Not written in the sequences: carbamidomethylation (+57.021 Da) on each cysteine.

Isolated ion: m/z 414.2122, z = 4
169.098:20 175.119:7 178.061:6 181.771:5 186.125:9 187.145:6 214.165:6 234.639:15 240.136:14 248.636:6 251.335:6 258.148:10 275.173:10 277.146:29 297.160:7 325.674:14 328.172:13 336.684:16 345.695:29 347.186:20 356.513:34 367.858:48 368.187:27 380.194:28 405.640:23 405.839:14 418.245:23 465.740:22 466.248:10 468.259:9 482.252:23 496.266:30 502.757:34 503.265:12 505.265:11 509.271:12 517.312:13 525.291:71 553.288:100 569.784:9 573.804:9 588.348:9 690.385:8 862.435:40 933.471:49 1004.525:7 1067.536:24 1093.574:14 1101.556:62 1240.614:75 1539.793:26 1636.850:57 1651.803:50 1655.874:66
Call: GGGRPGAPAAGDGKTEQK, confident
Molecular formula: C67H112N24O25; Precursor mass error: -2.0 ppm; Share of listed intensity explained: 50%; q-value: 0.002; Protein: Heterogeneous nuclear ribonucleoprotein U (HNRNPU, Q00839); Location: 221-238; Species: Homo sapiens; Measured neutral mass: 1652.820 Da
Ions assigned:
* 169.098 = internal AP
* 186.125 = internal GK
* 240.136 = internal APA
* 258.148 = y2-NH3
* 275.173 = y2
* 277.146 = b7++
* 297.160 = internal GAPA
* 325.674 = b8++
* 328.172 = b4
* 336.684 = y6-H2O++
* 345.695 = y6++
* 367.858 = y11+++
* 482.252 = b6
* 502.757 = y10++
* 505.265 = y4
* 525.291 = a7
* 553.288 = b7
* 690.385 = y6
* 862.435 = y8
* 933.471 = y9
* 1101.556 = y11
* 1539.793 = y16

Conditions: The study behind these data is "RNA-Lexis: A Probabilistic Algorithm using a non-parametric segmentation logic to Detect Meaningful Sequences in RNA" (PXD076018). Taxonomy: Homo sapiens. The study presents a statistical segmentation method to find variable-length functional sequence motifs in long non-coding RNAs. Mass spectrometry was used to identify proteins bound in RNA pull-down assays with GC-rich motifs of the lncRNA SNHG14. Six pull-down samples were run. Enzyme used for proteolysis: trypsin. Tandem mass spectra were obtained on Orbitrap Exploris 480. Peaks come from MaxQuant's processed lists, in which most multiply charged fragments are given as 1+.